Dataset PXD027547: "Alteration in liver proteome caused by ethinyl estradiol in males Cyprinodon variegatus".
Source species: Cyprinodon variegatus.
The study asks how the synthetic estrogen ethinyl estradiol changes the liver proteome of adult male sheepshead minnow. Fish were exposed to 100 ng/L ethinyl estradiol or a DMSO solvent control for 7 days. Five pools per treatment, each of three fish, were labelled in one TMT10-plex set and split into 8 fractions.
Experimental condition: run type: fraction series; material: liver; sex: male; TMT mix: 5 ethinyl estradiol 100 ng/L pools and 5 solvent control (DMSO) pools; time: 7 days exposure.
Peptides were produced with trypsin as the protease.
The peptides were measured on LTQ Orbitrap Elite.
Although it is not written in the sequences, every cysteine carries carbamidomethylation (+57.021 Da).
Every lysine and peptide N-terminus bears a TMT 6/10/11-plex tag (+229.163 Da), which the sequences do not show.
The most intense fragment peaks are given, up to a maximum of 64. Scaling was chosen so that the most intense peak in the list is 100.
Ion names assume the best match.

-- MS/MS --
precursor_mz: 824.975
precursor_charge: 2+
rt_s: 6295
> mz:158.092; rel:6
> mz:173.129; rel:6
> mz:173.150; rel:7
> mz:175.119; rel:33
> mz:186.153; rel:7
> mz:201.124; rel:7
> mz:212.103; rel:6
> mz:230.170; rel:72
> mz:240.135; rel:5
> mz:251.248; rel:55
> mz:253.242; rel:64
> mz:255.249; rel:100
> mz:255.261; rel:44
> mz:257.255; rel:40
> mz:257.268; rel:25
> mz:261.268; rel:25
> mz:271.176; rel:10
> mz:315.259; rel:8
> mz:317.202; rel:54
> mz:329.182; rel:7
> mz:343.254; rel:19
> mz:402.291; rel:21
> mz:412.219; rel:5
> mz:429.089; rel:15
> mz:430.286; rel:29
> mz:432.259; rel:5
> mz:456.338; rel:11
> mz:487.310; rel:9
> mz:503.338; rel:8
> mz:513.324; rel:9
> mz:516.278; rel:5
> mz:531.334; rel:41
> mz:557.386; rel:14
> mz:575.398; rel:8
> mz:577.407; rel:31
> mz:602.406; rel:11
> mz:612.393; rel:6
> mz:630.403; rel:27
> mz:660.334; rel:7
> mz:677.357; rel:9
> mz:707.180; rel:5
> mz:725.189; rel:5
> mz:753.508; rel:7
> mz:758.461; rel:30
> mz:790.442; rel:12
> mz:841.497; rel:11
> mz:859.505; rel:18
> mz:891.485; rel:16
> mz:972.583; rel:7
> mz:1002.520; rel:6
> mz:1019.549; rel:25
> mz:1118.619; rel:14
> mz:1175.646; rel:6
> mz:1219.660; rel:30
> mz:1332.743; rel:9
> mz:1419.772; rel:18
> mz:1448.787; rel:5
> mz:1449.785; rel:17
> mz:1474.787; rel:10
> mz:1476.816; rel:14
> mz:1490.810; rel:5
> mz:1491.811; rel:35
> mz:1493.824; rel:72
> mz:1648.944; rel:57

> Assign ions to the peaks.
175.119 = y1 +R; 432.259 = y4 +GSL; 677.357 = y7 +SGT; 790.442 = y8 +I; 891.485 = y9 +T; 1019.549 = y10 +Q; 1118.619 = y11 +V; 1219.660 = y12 +T; 1332.743 = y13 +I; 317.202 = b1 +S; 430.286 = b2 +I; 531.334 = b3 +T; 630.403 = b4 +V; 758.461 = b5 +Q; 859.505 = b6 +T; 158.092 = y1-NH3; 271.176 = y2-NH3; 516.278 = y5-NH3; 660.334 = y7-NH3; 1002.520 = y10-NH3; 513.324 = b3-H2O; 612.393 = b4-H2O; 841.497 = b6-H2O; 402.291 = a2; 503.338 = a3; 602.406 = a4; 1648.944 = parent; 329.182 = int TVQ; 230.170 = intact tag

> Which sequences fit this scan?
{"SITVQTISGTGSLR": 0.99}

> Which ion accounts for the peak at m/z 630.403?
The peak at m/z 630.403 comes from b4, that is, the first 4 residues (SITV), charge 1+.